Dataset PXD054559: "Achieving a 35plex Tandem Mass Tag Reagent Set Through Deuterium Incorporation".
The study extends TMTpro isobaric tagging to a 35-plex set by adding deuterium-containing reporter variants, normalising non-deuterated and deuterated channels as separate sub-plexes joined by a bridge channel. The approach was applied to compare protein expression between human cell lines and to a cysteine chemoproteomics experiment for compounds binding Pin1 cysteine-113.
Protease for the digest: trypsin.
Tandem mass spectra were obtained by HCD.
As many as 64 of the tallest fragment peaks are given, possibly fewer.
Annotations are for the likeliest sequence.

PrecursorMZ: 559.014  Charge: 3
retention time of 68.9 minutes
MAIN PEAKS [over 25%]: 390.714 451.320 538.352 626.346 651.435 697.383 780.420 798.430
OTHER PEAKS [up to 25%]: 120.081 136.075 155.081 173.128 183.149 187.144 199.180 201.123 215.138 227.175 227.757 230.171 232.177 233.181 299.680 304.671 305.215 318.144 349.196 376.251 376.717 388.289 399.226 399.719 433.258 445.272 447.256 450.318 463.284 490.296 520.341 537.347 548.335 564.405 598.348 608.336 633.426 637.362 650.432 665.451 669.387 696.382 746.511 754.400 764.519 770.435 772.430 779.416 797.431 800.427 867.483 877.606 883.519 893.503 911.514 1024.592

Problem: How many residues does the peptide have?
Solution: 10 amino acid residues.

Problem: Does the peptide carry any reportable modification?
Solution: Yes (a TMTpro tag on the N-terminus and a TMTpro tag on K10).

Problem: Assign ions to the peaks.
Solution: y1 451.320; y2 538.352; y3 651.435; y4 764.519; y5 877.606; b1 376.251; b2 463.284; b3 626.346; b4 697.383; b5 798.430; b6 911.514; b7 1024.592; y2-H2O 520.341; y3-H2O 633.426; y4-H2O 746.511; b2-H2O 445.272; b3-H2O 608.336; b5-H2O 780.420; b6-H2O 893.503; a3 598.348; a4 669.387; a5 770.435; a6 883.519; LS-CO internal 173.128; TI-CO internal 187.144; II-CO internal 199.180; LS internal 201.123; TI internal 215.138; II internal 227.175; imm. Y 136.075; cleaved tag 305.215

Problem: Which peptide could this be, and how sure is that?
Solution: [+304.2071]-ASYATIILSK[+304.2071] 0.99